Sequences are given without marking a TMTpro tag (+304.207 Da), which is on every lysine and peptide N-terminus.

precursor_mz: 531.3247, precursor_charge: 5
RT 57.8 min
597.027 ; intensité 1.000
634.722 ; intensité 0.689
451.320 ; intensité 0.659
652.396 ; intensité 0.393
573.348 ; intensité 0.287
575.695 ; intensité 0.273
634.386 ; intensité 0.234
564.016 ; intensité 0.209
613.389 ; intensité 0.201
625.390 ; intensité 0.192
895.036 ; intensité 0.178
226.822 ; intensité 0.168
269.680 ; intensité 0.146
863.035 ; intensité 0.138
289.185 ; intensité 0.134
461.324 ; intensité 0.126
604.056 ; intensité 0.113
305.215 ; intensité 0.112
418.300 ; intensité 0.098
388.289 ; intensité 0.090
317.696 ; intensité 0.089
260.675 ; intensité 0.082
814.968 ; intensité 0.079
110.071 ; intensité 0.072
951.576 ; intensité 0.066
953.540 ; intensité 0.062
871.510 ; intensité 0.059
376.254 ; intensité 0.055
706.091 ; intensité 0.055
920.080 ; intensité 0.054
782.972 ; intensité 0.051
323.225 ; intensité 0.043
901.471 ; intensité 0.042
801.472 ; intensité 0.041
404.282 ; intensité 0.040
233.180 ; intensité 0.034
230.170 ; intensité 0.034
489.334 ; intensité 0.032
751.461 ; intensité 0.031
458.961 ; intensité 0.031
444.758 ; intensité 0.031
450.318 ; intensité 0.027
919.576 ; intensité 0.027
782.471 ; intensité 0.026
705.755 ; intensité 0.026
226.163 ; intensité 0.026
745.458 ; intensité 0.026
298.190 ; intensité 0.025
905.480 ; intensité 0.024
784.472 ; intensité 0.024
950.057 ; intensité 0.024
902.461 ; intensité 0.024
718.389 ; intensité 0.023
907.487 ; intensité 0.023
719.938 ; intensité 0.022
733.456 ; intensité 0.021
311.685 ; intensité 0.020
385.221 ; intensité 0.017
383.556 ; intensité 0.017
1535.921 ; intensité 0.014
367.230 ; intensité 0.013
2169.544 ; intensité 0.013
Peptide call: ALKEPARPM[+15.9949]VAIVGGSK, very strong
Modified residues: oxidation on M9; Precursor mass error: -4.0 ppm; Share of listed intensity explained: 65%; Bonds covered: 11 of 16; Order not fixed by the main ion series: E4-R7, P8-V10
Annotation: b11+++ (597.027), b12+++ (634.722), y1 (451.320), y4 (652.396), b10+++ (573.348), y4-H2O (634.386), b11++ (895.036), y2++ (269.680), y3-H2O++ (289.185), b3++ (461.324), cleaved tag (305.215), y4-H2O++ (317.696), y2-H2O++ (260.675), b12++ (951.576), b1 (376.254), b15+++ M+1 (706.091), b9-NH3++ (801.472), b2 (489.334), y5 (751.461), b7+++ (458.961), b15+++ (705.755), y1++ (226.163), y3++ (298.190), y5-H2O (733.456), y5-H2O++ (367.230)

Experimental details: The digesting enzyme was trypsin. MS used: Orbitrap Fusion Lumos.